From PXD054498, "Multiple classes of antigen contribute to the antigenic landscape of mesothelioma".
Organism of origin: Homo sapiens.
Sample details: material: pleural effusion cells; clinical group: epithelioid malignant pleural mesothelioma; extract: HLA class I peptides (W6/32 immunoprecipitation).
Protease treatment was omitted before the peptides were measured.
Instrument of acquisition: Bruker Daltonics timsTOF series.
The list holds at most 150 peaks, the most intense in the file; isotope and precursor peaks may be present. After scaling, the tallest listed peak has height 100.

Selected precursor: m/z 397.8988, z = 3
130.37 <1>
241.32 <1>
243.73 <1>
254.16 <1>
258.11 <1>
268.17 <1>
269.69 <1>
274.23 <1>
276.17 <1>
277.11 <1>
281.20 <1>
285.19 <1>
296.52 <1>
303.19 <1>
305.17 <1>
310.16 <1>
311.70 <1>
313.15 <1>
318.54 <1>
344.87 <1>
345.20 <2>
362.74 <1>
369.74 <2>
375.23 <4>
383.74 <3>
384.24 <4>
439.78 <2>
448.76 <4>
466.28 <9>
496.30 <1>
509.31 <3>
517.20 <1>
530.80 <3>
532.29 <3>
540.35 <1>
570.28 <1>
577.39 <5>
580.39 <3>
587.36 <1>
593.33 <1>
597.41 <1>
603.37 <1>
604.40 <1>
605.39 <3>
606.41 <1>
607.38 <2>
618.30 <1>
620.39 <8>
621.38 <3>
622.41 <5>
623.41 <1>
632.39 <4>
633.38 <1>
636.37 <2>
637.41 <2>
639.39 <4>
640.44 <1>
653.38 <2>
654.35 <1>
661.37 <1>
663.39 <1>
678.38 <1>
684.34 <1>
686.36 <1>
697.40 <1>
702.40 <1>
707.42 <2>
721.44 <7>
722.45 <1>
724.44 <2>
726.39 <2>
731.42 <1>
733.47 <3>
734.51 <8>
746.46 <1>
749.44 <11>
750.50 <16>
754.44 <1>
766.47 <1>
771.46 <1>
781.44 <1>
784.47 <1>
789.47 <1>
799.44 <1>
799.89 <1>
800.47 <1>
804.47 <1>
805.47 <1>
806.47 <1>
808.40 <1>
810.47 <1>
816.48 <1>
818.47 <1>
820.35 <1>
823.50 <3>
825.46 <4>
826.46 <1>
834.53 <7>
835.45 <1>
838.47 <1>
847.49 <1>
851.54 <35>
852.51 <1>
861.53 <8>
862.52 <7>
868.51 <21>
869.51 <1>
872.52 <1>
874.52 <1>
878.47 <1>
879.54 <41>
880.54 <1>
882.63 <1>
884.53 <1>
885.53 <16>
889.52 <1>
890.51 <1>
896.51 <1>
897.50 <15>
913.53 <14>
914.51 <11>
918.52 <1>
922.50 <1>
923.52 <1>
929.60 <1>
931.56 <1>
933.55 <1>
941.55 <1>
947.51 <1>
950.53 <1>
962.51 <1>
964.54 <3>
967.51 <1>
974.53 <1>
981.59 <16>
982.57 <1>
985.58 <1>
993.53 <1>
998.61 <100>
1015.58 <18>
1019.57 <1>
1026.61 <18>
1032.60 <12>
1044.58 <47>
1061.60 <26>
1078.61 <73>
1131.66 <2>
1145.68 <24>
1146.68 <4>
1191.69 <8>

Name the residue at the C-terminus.
Phenylalanine (F)

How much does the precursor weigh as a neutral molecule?
In daltons, 1190.675, from (m/z − 1.00728) × 3.

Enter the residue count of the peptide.
9 residues.

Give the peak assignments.
313.15	y2 +FF
570.28	y4 +KE
726.39	y5 +R
825.46	y6 +V
1078.61	y8 +PR
622.41	b5
311.70	b5^2
750.50	b6 +K
879.54	b7 +E
1026.61	b8 +F
964.54	y7-NH3
1061.60	y8-NH3
530.80	y8-H2O^2
604.40	b5-H2O
605.39	b5-NH3
303.19	b5-NH3^2
733.47	b6-NH3
861.53	b7-H2O
851.54	a7
998.61	a8
1191.69	precursor
766.47	int(PRVRKE)
623.41	b5 M+1
826.46	y6 M+1
862.52	b7-H2O M+1
880.54	b7 M+1

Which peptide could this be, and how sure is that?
{"LPRVRKEFF": 0.99}

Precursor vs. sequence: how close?
The deviation from the calculated m/z of 397.9047 is -14.9 ppm.

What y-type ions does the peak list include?
y2, y4, y5, y6 and y8.